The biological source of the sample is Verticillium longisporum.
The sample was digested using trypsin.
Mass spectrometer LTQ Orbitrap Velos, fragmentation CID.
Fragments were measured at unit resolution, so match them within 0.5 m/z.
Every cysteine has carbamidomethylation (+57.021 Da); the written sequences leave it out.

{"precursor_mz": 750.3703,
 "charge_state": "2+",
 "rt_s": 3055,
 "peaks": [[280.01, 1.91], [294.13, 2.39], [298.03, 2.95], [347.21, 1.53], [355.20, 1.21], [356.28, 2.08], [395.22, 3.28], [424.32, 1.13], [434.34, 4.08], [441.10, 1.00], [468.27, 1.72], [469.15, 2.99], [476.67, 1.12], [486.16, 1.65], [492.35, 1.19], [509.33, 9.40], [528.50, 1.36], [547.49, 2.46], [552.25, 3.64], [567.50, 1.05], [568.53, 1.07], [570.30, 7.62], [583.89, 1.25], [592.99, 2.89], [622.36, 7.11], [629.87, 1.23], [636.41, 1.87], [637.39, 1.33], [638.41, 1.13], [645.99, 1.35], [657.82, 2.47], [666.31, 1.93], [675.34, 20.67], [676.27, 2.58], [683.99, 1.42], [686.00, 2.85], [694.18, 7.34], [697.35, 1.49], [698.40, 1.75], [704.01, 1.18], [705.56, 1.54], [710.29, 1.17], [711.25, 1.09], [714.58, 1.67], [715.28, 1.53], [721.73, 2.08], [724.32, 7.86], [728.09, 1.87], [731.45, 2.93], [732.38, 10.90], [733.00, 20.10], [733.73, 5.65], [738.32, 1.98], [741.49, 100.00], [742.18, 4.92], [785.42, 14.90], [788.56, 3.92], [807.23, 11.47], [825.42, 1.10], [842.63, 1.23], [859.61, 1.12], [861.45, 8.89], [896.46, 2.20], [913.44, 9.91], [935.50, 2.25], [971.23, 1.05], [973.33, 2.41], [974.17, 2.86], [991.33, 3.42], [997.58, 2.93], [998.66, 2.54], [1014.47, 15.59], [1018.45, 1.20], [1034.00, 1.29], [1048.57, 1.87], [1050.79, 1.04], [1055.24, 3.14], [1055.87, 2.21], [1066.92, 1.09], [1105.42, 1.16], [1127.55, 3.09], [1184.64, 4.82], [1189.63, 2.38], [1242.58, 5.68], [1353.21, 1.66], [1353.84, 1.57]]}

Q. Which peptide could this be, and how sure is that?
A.
1. QEDLTQYLNTFK | 0.99

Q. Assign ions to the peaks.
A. 294.13 (y2), 395.22 (y3), 469.15 (b4-NH3), 509.33 (y4), 570.30 (b5-NH3), 622.36 (y5), 741.49 (prec-H2O(2+)), 785.42 (y6), 861.45 (b7-NH3), 896.46 (y7-NH3), 913.44 (y7), 991.33 (b8), 1014.47 (y8), 1127.55 (y9), 1189.63 (b10-NH3), 1242.58 (y10)

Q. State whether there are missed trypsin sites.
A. No site was missed.

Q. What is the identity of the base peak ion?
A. The signal at m/z 741.49 is annotated prec-H2O(2+): the whole peptide after loss of water.

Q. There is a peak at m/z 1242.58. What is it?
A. The identity of the m/z 1242.58 peak is y10: the last 10 residues (DLTQYLNTFK), charge 1+.

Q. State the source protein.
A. Metal resistance protein YCF1 (BN1708_004429, A0A0G4M121), residues 236 to 247 (not unique: other genes encoding it, 5).